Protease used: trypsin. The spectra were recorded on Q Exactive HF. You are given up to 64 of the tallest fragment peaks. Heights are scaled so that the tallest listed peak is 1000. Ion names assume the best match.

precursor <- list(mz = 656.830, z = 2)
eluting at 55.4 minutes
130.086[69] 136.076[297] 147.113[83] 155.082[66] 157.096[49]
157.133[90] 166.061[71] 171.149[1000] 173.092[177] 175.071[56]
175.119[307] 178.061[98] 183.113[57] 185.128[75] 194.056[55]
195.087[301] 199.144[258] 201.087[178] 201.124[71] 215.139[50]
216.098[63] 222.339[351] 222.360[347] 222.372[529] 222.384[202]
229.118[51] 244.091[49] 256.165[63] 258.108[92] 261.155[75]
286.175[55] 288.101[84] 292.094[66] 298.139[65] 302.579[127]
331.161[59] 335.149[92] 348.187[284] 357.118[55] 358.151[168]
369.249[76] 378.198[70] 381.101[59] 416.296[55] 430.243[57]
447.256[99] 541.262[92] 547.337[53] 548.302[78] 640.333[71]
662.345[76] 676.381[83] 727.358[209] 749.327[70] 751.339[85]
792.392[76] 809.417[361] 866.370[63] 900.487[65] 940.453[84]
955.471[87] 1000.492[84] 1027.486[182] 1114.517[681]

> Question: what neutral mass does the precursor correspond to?
Taking the proton mass 1.00728 off the m/z and then multiplying by 2 gives 1311.645 Da.

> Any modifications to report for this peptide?
No.

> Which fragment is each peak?
  130.09 y1-NH3+
  147.11 y1+
  171.15 a2+
  199.14 b2+
  261.16 y2+
  286.18 b3+
  331.16 y3-NH3+
  348.19 y3+
  447.26 y4+
  548.30 y5+
  662.35 y6+
  792.39 y7-NH3+
  809.42 y7+
  940.45 y8+
  1027.49 y9+
  1114.52 y10+

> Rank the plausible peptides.
VVSSMFNTVSNK, probability 0.99

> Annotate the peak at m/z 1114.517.
Ion: y10+. m/z: 1114.517. Corresponds to the last 10 residues (SSMFNTVSNK), charge 1+.

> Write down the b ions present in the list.
b2 and b3.

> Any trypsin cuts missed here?
Missed sites: 0.